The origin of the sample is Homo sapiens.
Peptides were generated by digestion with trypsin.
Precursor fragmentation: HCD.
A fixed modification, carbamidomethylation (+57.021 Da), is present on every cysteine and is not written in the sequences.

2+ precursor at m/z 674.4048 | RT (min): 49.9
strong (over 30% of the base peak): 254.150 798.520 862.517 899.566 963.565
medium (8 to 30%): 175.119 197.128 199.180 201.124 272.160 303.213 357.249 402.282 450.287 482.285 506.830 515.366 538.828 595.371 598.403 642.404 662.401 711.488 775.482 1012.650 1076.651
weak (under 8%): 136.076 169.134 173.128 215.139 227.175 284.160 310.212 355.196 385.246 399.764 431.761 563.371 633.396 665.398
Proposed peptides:
* ASLLTSLM[Oxidation]LVKR, probability 99%
Mods: oxidation on M8
Chemical formula: C59H110N16O17S
Theoretical neutral mass: 1346.7956 Da
Precursor mass error: -0.4 ppm
Backbone bonds with an ion: 10 of 11
Stretches of unproven order: A1-S2
Peak identities: 173.128 (SL-CO internal), 175.119 (y1), 197.128 (LT-H2O internal), 199.180 (LL-CO internal), 201.124 (SL internal), 215.139 (LT internal), 227.175 (LL internal), 254.150 (b3-H2O), 272.160 (b3), 303.213 (y2), 357.249 (a4), 385.246 (b4), 399.764 (y7-CH4SO^2), 402.282 (y3), 431.761 (y7^2), 450.287 (y8-CH4SO^2), 482.285 (y8^2), 506.830 (y9-CH4SO^2), 515.366 (y4), 538.828 (y9^2), 563.371 (y10-CH4SO^2), 595.371 (y10^2), 598.403 (y5-CH4SO), 642.404 (p-CH4SO^2), 662.401 (y5), 665.398 (p-H2O^2), 711.488 (y6-CH4SO), 775.482 (y6), 798.520 (y7-CH4SO), 862.517 (y7), 899.566 (y8-CH4SO), 963.565 (y8), 1012.650 (y9-CH4SO), 1076.651 (y9)